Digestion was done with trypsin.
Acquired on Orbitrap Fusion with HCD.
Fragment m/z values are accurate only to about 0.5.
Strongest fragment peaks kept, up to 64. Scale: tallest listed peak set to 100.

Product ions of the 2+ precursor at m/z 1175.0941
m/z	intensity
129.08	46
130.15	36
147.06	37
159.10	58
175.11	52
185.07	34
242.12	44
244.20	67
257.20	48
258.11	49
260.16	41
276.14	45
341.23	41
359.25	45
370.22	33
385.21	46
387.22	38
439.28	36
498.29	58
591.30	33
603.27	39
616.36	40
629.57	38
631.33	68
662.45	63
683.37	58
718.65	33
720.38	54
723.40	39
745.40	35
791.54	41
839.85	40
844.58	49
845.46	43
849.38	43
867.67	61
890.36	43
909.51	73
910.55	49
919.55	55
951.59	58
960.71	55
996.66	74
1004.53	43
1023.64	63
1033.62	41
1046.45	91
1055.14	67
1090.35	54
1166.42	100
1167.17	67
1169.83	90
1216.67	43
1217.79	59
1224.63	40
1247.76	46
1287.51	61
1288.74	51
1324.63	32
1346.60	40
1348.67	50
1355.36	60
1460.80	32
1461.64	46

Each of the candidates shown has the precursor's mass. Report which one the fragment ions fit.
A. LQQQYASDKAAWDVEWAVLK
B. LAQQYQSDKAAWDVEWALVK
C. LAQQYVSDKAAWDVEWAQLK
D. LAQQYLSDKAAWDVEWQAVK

A, that is, LQQQYASDKAAWDVEWAVLK. Compare the matched b and y ions: 14 for A, 11 for B, 4 for C and 6 for D.

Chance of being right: 99%
Annotation: [(147.06, "y1"), (260.16, "y2"), (359.25, "y3"), (616.36, "y5"), (745.40, "y6"), (844.58, "y7"), (1216.67, "y10"), (1287.51, "y11"), (242.12, "b2"), (370.22, "b3"), (498.29, "b4"), (129.08, "y1-H2O"), (341.23, "y3-H2O"), (1166.42, "parent-H2O++"), (159.10, "Imm-W")]